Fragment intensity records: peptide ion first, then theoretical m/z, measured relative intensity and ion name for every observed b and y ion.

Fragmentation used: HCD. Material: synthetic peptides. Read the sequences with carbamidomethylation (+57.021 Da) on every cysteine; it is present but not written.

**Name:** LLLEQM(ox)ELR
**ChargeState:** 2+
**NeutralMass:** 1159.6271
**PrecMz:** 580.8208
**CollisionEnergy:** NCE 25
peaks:
- 175.119,8 y1
- 227.175,75 b2
- 288.203,7 y2
- 340.259,13 b3
- 346.673,6 y5^2+
- 411.195,3 y6^2+
- 417.246,5 y3
- 467.737,81 y7^2+
- 469.302,6 b4
- 524.279,21 y8^2+
- 564.281,11 y4
- 597.361,2 b5
- 692.340,33 y5
- 744.396,1 b6
- 821.382,57 y6
- 873.439,3 b7
- 934.466,100 y7
- 986.523,2 b8
- 1047.550,7 y8

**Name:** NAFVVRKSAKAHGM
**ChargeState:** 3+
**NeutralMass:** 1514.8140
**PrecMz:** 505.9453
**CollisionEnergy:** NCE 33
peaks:
- 150.058,3 y1
- 186.087,20 b2
- 207.080,3 y2
- 333.156,11 b3
- 344.139,14 y3
- 351.174,2 y7^2+
- 415.176,5 y4
- 542.806,21 y10^2+
- 592.340,55 y11^2+
- 614.308,3 y6
- 655.378,2 b12^2+
- 665.874,100 y12^2+
- 701.393,21 y13^2+

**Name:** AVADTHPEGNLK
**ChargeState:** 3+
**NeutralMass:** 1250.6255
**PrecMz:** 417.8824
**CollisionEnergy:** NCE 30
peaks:
- 147.113,7 y1
- 171.113,18 b2
- 242.150,1 b3
- 260.197,2 y2
- 329.182,2 y6^2+
- 374.240,1 y3
- 397.711,12 y7^2+
- 431.261,3 y4
- 448.235,21 y8^2+
- 505.749,11 y9^2+
- 541.267,100 y10^2+
- 590.801,8 y11^2+
- 657.357,43 y6
- 794.416,2 y7
- 895.463,1 y8
- 1010.490,1 y9

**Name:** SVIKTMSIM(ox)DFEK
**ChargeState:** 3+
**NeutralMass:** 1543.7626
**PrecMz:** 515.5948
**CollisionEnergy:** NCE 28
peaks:
- 147.113,35 y1
- 187.108,34 b2
- 423.224,6 y3
- 538.251,14 y4
- 623.296,33 y10^2+
- 679.838,100 y11^2+
- 685.286,70 y5
- 747.407,27 b7
- 798.370,7 y6
- 885.402,21 y7
- 1016.443,16 y8
- 1117.490,37 y9

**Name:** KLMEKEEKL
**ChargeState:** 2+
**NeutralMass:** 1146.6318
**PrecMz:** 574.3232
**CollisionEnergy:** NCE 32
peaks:
- 132.102,3 y1
- 242.186,14 b2
- 260.197,21 y2
- 373.227,7 b3
- 389.239,9 y3
- 444.728,3 b7^2+
- 453.734,5 y7^2+
- 502.269,10 b4
- 508.776,60 b8^2+
- 510.276,7 y8^2+
- 518.282,13 y4
- 630.364,9 b5
- 646.377,21 y5
- 759.407,13 b6
- 888.450,53 b7
- 906.460,100 y7
- 1016.544,3 b8
- 1019.544,51 y8

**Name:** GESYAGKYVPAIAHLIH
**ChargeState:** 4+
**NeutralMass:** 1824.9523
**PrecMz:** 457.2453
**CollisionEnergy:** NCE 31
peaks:
- 156.077,80 y1
- 187.071,47 b2
- 235.147,13 y6^3+
- 260.156,20 y4^2+
- 269.161,20 y2
- 274.103,4 b3
- 291.176,13 y8^3+
- 295.674,18 y5^2+
- 324.199,1 y9^3+
- 352.216,13 y6^2+
- 382.245,17 y3
- 387.735,9 y7^2+
- 436.261,100 y8^2+
- 440.259,7 y12^3+
- 463.938,19 y13^3+
- 485.795,4 y9^2+
- 508.204,1 b5
- 518.293,8 y14^3+
- 519.304,42 y4
- 547.303,23 y15^3+
- 567.327,3 y10^2+
- 590.341,39 y5
- 631.374,2 y11^2+
- 659.885,3 y12^2+
- 693.320,3 b7
- 695.404,7 y13^2+
- 703.425,18 y6
- 774.462,12 y7
- 856.384,10 b8
- 871.515,29 y8
- 955.452,1 b9
- 970.583,3 y9
- 1133.647,2 y10

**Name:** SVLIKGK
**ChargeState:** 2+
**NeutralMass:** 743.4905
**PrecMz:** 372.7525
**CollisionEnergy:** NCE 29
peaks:
- 147.113,3 y1
- 187.108,44 b2
- 204.134,29 y2
- 223.160,1 y4^2+
- 279.702,12 y5^2+
- 300.192,5 b3
- 329.237,4 y6^2+
- 332.229,60 y3
- 445.313,40 y4
- 558.397,100 y5
- 657.466,3 y6

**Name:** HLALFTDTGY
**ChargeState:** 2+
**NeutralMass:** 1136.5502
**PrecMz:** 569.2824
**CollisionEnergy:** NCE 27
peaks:
- 182.081,100 y1
- 239.103,23 y2
- 251.150,6 b2
- 322.187,4 b3
- 340.150,4 y3
- 435.271,7 b4
- 582.340,13 b5
- 683.388,7 b6
- 798.414,15 b7
- 899.462,15 b8
- 956.484,27 b9

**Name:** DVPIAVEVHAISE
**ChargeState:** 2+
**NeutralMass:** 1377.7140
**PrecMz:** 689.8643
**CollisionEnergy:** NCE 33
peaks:
- 148.060,67 y1
- 215.103,29 b2
- 235.092,85 y2
- 312.155,26 b3
- 496.277,14 b5
- 556.273,51 y5
- 582.817,29 y11^2+
- 655.341,19 y6
- 784.384,21 y7
- 883.452,29 y8
- 954.489,100 y9
- 1031.552,11 b10
- 1067.573,21 y10
- 1164.626,14 y11

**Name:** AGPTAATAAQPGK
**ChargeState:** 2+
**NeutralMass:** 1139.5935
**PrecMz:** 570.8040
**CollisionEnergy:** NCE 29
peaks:
- 129.066,8 b2
- 147.113,17 y1
- 204.134,14 y2
- 226.119,11 b3
- 301.187,78 y3
- 327.166,12 b4
- 398.203,23 b5
- 469.241,16 b6
- 500.283,13 y5
- 506.775,100 y11^2+
- 641.325,6 b8
- 672.367,41 y7
- 743.405,65 y8
- 814.442,44 y9
- 840.421,9 b10
- 915.489,15 y10

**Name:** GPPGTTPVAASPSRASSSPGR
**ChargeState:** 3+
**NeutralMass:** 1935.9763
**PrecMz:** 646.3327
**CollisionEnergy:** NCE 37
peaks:
- 155.081,45 b2
- 175.119,10 y1
- 252.132,5 y5^2+
- 252.134,5 b3
- 309.156,4 b4
- 329.193,7 y3
- 410.203,3 b5
- 416.225,2 y4
- 501.260,4 y10^2+
- 503.257,1 y5
- 511.251,2 b6
- 544.776,3 y11^2+
- 580.294,5 y12^2+
- 590.289,3 y6
- 615.813,8 y13^2+
- 661.326,4 y7
- 665.347,3 y14^2+
- 713.873,61 y15^2+
- 764.397,15 y16^2+
- 814.921,8 y17^2+
- 843.432,26 y18^2+
- 853.429,2 b19^2+
- 891.958,100 y19^2+
- 1001.512,1 y10
- 1159.581,1 y12
- 1230.619,1 y13

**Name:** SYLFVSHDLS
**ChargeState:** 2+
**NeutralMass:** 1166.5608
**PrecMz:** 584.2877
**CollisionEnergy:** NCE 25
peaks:
- 106.050,11 y1
- 110.071,1 Imm-H
- 219.134,2 y2
- 251.103,100 b2
- 364.187,44 b3
- 402.698,1 y7^2+
- 459.240,14 y8^2+
- 471.220,10 y4
- 475.224,9 b8^2+
- 511.255,9 b4
- 531.766,2 b9^2+
- 540.772,2 y9^2+
- 558.252,26 y5
- 610.324,3 b5
- 657.320,32 y6
- 697.356,1 b6
- 804.389,59 y7
- 834.414,1 b7
- 917.473,45 y8
- 949.441,15 b8
- 1062.526,9 b9
- 1080.536,1 y9